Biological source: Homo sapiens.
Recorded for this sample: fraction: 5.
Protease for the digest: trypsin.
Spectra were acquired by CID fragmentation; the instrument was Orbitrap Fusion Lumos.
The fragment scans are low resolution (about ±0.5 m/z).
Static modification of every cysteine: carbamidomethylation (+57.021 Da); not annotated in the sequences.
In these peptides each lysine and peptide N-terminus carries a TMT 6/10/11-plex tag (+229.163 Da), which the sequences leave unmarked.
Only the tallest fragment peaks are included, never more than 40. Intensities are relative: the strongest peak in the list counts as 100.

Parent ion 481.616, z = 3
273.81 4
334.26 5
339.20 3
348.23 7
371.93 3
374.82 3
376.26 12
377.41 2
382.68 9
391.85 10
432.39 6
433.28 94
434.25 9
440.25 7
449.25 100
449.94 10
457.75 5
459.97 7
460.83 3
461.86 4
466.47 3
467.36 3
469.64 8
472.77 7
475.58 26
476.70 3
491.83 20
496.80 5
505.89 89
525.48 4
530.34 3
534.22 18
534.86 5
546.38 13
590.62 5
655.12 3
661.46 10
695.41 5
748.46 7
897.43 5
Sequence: HGGTLSDLGK
Estimated confidence: 0.99
PTMs: only the fixed ones; Chemical formula: C57[13C]8H109N15[15N]2O19; Monoisotopic mass: 1441.8295 Da; Explained intensity: 80%; Measured neutral mass: 1441.826 Da; Order taken from the database: H1-L5
Peak labels: y1 at 376.26 | y2 at 433.28 | y3 at 546.38 | y3^2 at 273.81 | y4 at 661.46 | y5 at 748.46 | y5^2 at 374.82 | b5 at 695.41 | b5^2 at 348.23 | b6^2 at 391.85 | b7 at 897.43 | b7^2 at 449.25 | b8^2 at 505.89 | b9^2 at 534.22 | b6-18^2 at 382.68 | b7-18^2 at 440.25 | b8-18^2 at 496.80 | parent-18^3 at 475.58 | y1 isotope at 377.41 | y2 isotope at 434.25